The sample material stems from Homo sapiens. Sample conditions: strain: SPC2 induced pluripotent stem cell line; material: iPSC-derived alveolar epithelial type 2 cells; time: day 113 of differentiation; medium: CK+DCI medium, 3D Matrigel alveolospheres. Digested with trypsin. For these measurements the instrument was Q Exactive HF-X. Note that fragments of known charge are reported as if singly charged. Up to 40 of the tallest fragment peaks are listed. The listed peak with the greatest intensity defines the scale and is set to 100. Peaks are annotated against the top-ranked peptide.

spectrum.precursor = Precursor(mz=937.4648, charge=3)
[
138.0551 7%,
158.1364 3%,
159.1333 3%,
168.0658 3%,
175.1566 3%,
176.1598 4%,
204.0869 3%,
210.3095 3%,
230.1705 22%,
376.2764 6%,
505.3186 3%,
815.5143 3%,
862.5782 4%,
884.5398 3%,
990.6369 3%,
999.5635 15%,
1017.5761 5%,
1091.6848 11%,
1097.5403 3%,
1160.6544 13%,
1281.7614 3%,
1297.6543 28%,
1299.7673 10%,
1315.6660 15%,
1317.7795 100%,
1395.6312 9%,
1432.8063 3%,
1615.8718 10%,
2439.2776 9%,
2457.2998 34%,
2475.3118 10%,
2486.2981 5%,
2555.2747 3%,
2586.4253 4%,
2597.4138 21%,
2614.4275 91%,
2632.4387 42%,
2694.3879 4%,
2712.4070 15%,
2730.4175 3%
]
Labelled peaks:
1317.7795	y7
230.1705	tag ion
999.5635	b5-98
1091.6848	y5
1299.7673	y7-18
1615.8718	y11-98
1395.6312	b9-98
376.2764	y1
862.5782	y3
884.5398	b4-98
990.6369	y4
1432.8063	y8
1097.5403	b5
505.3186	y2
815.5143	b3
Interpretation: (+229.16)-NK(+229.16)NS(+79.97)DGGS(+79.97)DPETQK(+229.16)EK(+229.16) (99%)
Molecular formula: C100[13C]16H194N26[15N]4O45P2; Calculated mass: 2809.3708 Da; Error: +0.6 ppm; Explained intensity: 38%; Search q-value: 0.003; Organism: Homo sapiens; Observed mass: 2809.373 Da; Order taken from the database: N1-N3, S4-D5, G6-S8, P10-E11